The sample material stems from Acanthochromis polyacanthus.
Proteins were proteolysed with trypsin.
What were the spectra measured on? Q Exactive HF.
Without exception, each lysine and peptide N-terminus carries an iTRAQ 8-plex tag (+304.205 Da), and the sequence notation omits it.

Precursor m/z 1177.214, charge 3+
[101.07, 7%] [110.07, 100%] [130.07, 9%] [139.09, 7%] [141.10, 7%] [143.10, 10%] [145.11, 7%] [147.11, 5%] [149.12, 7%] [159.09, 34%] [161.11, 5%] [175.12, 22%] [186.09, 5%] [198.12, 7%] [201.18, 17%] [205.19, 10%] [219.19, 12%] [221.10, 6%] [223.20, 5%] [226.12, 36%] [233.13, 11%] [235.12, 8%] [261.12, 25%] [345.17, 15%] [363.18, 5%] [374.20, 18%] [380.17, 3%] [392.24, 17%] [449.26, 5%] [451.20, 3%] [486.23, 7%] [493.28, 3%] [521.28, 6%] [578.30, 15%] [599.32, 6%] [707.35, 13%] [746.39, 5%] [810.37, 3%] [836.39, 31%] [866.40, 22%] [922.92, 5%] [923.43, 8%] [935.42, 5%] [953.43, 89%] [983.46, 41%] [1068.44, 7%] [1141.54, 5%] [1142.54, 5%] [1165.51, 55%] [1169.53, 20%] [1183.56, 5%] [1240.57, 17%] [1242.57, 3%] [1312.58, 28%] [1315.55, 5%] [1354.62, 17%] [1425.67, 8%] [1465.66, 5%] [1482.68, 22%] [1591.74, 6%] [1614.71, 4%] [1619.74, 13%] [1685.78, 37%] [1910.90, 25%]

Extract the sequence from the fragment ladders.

For the precursor at m/z 1177.214 in charge state 3+, the neutral mass is 3528.620 Da.

Start at 19.018 (water plus a proton) and follow the y series from the C-terminus:
y1 175.12: +156.10 = R
y? 866.40: +691.28 = a gap (residues unknown)
y? 953.43: +87.03 = S
y? 1068.44: +115.01 = D
y? 1165.51: +97.07 = P
y? 1312.58: +147.07 = F
y? 1425.67: +113.09 = L/I
y? 1685.78: +260.11 = a gap, perhaps L/I + M(+15.99), or P + Y
y? 1910.90: +225.12 = a gap, perhaps P + Q
From the end of the y ladder to the whole peptide (MH+): 1618.73 = a gap (residues unknown)

Stepping through the b ions from the N-terminus, beginning from a proton (1.007):
b1 392.24: +391.23 = S with the terminal +304.21
b2 449.26: +57.02 = G
b3 578.30: +129.04 = E
b4 707.35: +129.05 = E
b5 836.39: +129.04 = E
b6 983.46: +147.07 = F
b7 1169.53: +186.07 = W
b8 1240.57: +71.04 = A
b9 1354.62: +114.05 = N
b10 1482.68: +128.06 = Q
b11 1619.74: +137.06 = H

So far the sequence reads SGEEEFWANQH[225.12][260.11]LFPDS[691.28]R, with masses in place of the unread parts. L stands for leucine or isoleucine, which have the same mass.

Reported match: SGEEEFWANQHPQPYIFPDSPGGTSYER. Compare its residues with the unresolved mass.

- PQ: calculated 225.111, observed 225.12
- PY: calculated 260.116, observed 260.11
- PGGTSYE: calculated 691.281, observed 691.28
Whole peptide: calculated 3528.617 Da, measured 3528.620.

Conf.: 0.99
Matched peaks:
101.07	imm. Q
110.07	imm. H
159.09	imm. W
175.12	y1
186.09	int(AN)
198.12	int(PQ-CO)
226.12	int(PQ)
233.13	int(PY-CO)
235.12	int(HP)
261.12	int(PY)
363.18	int(QHP)
380.17	int(NQH)
392.24	b1
449.26	b2
451.20	int(ANQH)
486.23	int(PQPY)
521.28	int(PYIF)
578.30	b3
599.32	int(PQPYI)
707.35	b4
746.39	int(PQPYIF)
810.37	b11++
836.39	b5
866.40	y8
922.92	b13++
923.43	b13++ iso1
935.42	y9-H2O
953.43	y9
983.46	b6
1068.44	y10
1141.54	a7
1142.54	a7 iso1
1165.51	y11
1169.53	b7
1240.57	b8
1312.58	y12
1354.62	b9
1425.67	y13
1465.66	b10-NH3
1482.68	b10
1591.74	a11
1619.74	b11
1685.78	y15
1910.90	y17